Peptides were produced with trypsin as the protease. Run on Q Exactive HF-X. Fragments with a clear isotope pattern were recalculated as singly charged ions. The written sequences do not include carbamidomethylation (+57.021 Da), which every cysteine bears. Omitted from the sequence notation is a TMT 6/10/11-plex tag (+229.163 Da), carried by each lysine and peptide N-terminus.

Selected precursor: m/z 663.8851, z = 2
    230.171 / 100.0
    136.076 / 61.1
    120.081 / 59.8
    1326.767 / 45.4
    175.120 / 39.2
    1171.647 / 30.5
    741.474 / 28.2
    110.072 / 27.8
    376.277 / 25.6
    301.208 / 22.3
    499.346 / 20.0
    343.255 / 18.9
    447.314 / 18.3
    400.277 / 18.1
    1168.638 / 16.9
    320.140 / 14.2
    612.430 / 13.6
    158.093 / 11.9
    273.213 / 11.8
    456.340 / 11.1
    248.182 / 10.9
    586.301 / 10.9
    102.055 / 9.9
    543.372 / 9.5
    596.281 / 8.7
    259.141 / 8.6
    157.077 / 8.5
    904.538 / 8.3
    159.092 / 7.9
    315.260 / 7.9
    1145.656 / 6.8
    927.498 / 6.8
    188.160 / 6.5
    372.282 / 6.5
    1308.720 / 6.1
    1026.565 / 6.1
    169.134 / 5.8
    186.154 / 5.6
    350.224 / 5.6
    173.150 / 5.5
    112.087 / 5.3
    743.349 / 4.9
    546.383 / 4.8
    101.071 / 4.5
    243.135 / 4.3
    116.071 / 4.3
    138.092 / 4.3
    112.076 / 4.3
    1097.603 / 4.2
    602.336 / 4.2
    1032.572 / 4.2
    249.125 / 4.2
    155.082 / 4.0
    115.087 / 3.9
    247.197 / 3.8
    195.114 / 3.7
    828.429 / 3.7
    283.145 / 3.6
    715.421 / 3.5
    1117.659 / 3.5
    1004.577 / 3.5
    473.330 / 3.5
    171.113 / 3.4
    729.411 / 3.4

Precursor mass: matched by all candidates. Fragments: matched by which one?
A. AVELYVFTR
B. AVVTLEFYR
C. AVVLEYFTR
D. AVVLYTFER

Answer: C
In terms of matched b and y ions, the counts are 6 for A, 7 for B, 11 for C and 8 for D.

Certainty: 0.99
Explained peaks: 102.055 is immonium E, 112.087 is immonium R-NH3, 120.081 is immonium F, 136.076 is immonium Y, 158.093 is y1-NH3, 175.120 is y1, 230.171 is intact tag, 259.141 is y2-NH3, 273.213 is a1, 301.208 is b1, 372.282 is a2, 400.277 is b2, 499.346 is b3, 586.301 is y4, 612.430 is b4, 741.474 is b5, 828.429 is y6, 904.538 is b6, 927.498 is y7, 1026.565 is y8, 1326.767 is precursor